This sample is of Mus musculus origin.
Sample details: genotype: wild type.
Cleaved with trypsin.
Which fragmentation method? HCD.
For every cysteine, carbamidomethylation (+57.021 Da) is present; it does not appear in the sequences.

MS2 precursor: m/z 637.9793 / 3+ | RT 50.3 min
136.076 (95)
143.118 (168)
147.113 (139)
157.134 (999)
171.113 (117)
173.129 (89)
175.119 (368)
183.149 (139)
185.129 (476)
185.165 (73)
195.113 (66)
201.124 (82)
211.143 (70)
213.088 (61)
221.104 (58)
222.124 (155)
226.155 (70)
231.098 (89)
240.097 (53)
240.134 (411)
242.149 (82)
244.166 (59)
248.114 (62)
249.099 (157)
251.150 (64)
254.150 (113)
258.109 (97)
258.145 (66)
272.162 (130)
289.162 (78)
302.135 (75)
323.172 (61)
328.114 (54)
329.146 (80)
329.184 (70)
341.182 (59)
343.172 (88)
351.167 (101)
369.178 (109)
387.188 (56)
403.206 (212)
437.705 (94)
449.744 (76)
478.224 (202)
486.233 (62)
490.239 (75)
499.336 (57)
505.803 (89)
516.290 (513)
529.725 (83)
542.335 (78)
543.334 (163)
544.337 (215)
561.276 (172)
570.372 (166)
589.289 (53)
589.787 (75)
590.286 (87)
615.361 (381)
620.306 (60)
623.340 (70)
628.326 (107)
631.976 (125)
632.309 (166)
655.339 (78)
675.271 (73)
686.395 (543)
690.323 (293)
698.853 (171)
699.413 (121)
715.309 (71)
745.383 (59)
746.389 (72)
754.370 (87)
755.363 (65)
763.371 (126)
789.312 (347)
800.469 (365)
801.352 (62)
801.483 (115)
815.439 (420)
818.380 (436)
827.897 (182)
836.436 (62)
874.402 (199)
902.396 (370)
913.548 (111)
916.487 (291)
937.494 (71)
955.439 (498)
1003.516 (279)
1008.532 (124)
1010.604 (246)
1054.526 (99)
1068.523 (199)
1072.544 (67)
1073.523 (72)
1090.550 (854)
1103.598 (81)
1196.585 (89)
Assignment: EKEESLQLHQEAWER
Est. probability: 0.99
Competing matches: none
Molecular formula: C82H126N24O29; Cleavages seen: 12 of 14
Matched peaks:
y1+: 175.119
b2-H2O+: 240.134
b2+: 258.145
b5++: 302.135
int. QEA: 329.146
int. SLQ: 329.184
b3-H2O+: 369.178
b3+: 387.188
y7++: 478.224
y3+: 490.239
y4+: 561.276
y9-H2O++: 589.787
y9-NH3++: 590.286
p-H2O+++: 631.976
p-NH3+++: 632.309
y10++: 655.339
y5+: 690.323
y11++: 698.853
y12-H2O++: 754.370
y12++: 763.371
y6-NH3+: 801.352
y6+: 818.380
y13++: 827.897
y7+: 955.439
y8+: 1068.523
y9+: 1196.585